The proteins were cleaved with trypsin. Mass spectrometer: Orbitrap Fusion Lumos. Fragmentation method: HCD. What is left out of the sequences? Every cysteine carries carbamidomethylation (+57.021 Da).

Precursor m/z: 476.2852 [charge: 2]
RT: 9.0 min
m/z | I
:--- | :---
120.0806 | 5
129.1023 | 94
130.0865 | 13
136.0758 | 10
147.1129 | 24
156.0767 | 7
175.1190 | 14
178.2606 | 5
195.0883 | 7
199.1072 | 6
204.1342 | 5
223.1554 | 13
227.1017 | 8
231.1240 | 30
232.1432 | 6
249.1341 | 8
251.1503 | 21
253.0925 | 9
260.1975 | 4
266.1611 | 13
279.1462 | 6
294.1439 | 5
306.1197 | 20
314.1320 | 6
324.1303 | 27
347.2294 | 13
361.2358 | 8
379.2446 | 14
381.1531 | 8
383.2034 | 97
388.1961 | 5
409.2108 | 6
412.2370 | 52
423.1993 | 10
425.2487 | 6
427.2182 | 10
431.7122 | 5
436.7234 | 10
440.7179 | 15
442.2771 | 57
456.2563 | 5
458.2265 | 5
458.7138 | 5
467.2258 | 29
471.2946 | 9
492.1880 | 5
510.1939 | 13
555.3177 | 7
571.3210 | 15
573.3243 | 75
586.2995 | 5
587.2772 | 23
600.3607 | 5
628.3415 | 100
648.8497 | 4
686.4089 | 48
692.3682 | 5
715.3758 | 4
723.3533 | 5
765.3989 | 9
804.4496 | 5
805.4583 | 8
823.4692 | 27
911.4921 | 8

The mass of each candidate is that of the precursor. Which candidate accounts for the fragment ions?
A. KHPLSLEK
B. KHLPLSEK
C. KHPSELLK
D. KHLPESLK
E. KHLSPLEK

Option D.

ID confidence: confident, 99%
Fragment assignments:
129.1023 → y1-18
573.3243 → y5
412.2370 → y7^2
686.4089 → y6
823.4692 → y7
147.1129 → y1
379.2446 → b3
347.2294 → y3
130.0865 → y1-17
266.1611 → b2
427.2182 → int LPES
805.4583 → b7
249.1341 → b2-17
361.2358 → b3-18
555.3177 → y5-18
314.1320 → int PES
692.3682 → b6
260.1975 → y2